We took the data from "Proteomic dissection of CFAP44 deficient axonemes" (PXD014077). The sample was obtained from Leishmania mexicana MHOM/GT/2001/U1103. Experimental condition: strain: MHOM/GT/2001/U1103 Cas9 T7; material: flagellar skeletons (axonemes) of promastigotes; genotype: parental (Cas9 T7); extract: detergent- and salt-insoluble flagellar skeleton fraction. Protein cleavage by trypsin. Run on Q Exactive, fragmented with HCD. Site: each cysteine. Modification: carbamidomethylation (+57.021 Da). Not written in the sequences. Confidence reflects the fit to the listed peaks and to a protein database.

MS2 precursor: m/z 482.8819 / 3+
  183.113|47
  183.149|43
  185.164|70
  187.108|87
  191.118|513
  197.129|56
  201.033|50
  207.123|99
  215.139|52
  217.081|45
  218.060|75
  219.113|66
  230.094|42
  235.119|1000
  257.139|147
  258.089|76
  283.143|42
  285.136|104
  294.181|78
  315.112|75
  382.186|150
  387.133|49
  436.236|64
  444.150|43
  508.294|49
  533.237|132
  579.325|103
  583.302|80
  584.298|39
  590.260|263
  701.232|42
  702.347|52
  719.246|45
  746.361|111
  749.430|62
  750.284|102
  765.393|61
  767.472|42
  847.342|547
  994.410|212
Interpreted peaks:
mz,ion
533.237,y(4)
590.260,y(5)
750.284,y(6)
847.342,y(7)
994.410,y(8)
219.113,b(2)
191.118,a(2)
315.112,internal-PCG
382.186,internal-FPH
387.133,internal-PCE
444.150,internal-GPCE
701.232,internal-PCGPCE
First choice: AFPHFPCGPCEK
Posterior probability: 99%
Elemental formula: C65H91N17O17S2 | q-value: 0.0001 | From protein: 6-phosphogluconate dehydrogenase, decarboxylating (LMXM_34_3340, E9B6L3) | Protein positions: 305-316 | Neutral mass: 1445.624 Da